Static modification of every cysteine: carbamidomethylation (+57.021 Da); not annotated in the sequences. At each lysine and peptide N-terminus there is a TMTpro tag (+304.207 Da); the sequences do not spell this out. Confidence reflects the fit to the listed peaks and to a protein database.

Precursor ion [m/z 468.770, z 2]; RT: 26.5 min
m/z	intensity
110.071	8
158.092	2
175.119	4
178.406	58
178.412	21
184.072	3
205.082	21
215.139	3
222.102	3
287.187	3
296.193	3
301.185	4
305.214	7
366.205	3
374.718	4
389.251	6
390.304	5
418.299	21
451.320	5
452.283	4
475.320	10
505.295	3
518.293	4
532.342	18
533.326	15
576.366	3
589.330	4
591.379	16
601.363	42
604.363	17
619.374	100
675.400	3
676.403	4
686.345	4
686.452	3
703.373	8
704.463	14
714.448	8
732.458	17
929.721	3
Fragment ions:
205.08	y2
305.21	intact tag
390.30	a1
418.30	b1
475.32	b2
532.34	b3
591.38	a4
601.36	b4-H2O
619.37	b4
704.46	a5
714.45	b5-H2O
732.46	b5
Hits:
- LGGSLAD [95%]
Modifications: only the fixed ones
Elemental formula: C34[13C]7H70N8[15N]2O14
Theoretical neutral mass: 935.5249 Da
Share of listed intensity explained: 58%
Bonds covered: 5 of 6
Termini: one end was not made by the enzyme
Order taken from the database: A6-D7

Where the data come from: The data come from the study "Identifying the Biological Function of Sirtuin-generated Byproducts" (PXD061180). The sample under study is from Homo sapiens. Sample details: strain: HCT116; material: cell lysate; extract: soluble fraction after 48-58 °C heat gradient; multiplexed treatments: water control, O-acetyl-ADP-ribose, ADP-ribose, nicotinamide, NAD, AMP (1 mM each). Digestion of the proteins employed trypsin. The mass spectrometer used was Orbitrap Fusion Lumos, with HCD as the fragmentation method.